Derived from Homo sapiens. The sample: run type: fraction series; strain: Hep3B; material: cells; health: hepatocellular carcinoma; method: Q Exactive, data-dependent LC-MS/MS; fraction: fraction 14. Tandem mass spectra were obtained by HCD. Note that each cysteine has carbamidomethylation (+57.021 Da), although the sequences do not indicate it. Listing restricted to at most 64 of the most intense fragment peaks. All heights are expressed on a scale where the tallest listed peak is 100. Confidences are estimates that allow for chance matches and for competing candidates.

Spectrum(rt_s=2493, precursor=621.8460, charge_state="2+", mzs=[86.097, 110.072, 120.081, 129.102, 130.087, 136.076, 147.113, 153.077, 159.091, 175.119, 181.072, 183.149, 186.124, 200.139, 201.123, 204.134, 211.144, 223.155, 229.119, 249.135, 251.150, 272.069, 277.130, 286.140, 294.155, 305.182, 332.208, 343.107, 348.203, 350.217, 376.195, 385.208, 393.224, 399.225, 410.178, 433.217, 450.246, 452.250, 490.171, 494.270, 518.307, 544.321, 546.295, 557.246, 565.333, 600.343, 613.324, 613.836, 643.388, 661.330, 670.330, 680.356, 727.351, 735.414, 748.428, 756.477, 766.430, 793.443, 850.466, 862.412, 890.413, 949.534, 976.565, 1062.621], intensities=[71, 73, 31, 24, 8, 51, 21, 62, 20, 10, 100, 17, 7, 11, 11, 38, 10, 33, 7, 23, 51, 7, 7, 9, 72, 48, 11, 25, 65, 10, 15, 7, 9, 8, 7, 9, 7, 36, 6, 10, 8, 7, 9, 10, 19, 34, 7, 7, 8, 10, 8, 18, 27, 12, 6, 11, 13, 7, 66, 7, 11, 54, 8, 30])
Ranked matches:
1) [+43.0058]-HLVGIDIFTGK	0.99
Modifications: carbamylation on the N-terminus
Calculated mass: 1241.6768 Da
Precursor error: +0.5 ppm
Matched intensity: 58%
Bond coverage: 10 of 10
Precursor neutral mass: 1241.677 Da
Annotated peaks: y1 +K at 147.113; y2 +G at 204.134; y3 +T at 305.182; y4 +F at 452.250; y5 +I at 565.333; y6 +D at 680.356; y7 +I at 793.443; y8 +G at 850.466; y9 +V at 949.534; y10 +L at 1062.621; b1 +[+43.0058]-H at 181.072; b2 +L at 294.155; b3 +V at 393.224; b4 +G at 450.246; y1-H2O at 129.102; y1-NH3 at 130.087; y2-H2O at 186.124; a1 at 153.077; ID-CO internal at 201.123; ID internal at 229.119; GID internal at 286.140; VGID internal at 385.208; GIDI internal at 399.225; imm L/I at 86.097; imm H at 110.072; imm F at 120.081